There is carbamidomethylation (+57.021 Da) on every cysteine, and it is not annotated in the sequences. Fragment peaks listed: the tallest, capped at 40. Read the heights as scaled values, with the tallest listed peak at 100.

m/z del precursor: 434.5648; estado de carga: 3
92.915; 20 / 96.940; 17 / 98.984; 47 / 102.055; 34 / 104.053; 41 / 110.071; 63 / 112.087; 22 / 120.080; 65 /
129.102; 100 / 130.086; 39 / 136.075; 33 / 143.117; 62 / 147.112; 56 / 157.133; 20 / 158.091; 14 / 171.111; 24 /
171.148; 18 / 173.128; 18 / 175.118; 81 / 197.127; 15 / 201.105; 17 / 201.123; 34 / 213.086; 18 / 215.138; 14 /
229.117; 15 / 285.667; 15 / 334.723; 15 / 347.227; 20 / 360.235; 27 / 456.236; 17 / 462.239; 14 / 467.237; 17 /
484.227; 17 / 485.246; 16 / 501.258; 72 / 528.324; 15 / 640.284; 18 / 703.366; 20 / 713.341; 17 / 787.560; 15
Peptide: MRVNPDELSLK, 0.90
Modifications: none
Error: -6.4 ppm
Explained intensity: 35%
Bond coverage: 4 of 10
Neutral mass: 1300.673 Da
Residues whose order the peaks leave open: M1-N4, P5-D6, E7-L8, S9-L10
Matched peaks: immonium E (102.055); immonium M (104.053); immonium R-NH3 (112.087); y1-H2O (129.102); y1-NH3 (130.086); y1 (147.112); y3 (347.227); b4-NH3 (484.227); b4 (501.258); b6 (713.341)

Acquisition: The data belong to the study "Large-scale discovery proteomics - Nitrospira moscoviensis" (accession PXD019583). The sample derives from Nitrospira moscoviensis. Sample details: run type: fraction series; strain: M-1; genome: NZ_CP011801.1; material: cells; medium: NOB mineral salts medium with nitrite; setting: membrane bioreactor, steady state; extract: soluble protein fraction, high pH reversed-phase fractionated; fraction: high pH fraction 4. Cleavage enzyme: trypsin. What were the spectra measured on? Q Exactive.